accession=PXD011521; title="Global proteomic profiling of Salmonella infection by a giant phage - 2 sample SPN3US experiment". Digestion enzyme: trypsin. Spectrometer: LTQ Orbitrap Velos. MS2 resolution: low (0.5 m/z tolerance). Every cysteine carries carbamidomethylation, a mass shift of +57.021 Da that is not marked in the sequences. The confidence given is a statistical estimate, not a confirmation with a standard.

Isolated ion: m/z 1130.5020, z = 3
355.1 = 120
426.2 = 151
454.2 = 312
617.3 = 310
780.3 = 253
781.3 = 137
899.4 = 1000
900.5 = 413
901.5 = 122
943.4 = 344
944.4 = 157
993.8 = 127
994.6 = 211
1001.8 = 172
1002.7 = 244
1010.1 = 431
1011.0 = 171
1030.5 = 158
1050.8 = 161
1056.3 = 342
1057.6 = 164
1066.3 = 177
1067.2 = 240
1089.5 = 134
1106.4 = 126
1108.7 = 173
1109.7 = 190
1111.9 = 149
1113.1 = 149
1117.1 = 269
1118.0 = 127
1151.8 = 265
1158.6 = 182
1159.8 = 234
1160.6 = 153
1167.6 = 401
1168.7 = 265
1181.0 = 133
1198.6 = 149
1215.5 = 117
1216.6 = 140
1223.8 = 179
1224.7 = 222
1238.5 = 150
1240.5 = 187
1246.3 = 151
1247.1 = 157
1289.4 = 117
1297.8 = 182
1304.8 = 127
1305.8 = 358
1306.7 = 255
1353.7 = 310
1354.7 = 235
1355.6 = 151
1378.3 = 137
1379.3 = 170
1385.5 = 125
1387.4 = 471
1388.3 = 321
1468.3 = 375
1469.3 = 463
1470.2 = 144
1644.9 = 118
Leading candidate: (-17.03)-QENVYYYITTLNENYHM(+15.99)PAM(+15.99)PAGAEEGIR
Estimated probability: 80%
Other candidates: (-17.03)-QENVYYYITTLNENYH(+15.99)M(+15.99)PAMPAGAEEGIR, probability 10%
Measured neutral mass: 3388.484 Da
What each peak is, taking the likeliest candidate:
- 899.4: y9
- 1010.1: y18^2
- 1117.1: y20^2
- 1167.6: y21^2
- 1305.8: y23^2
- 1387.4: y24^2
- 1050.8: y27^3
- 355.1: b3
- 454.2: b4
- 617.3: b5
- 780.3: b6
- 943.4: b7
- 1056.3: b8
- 1246.3: b20^2
- 1057.6: y19-18^2
- 1158.6: y21-18^2
- 1240.5: b10-18
- 1353.7: b11-18
- 426.2: a4
- 781.3: b6 13C
- 900.5: y9 13C
- 944.4: b7 13C
- 1354.7: b11-18 13C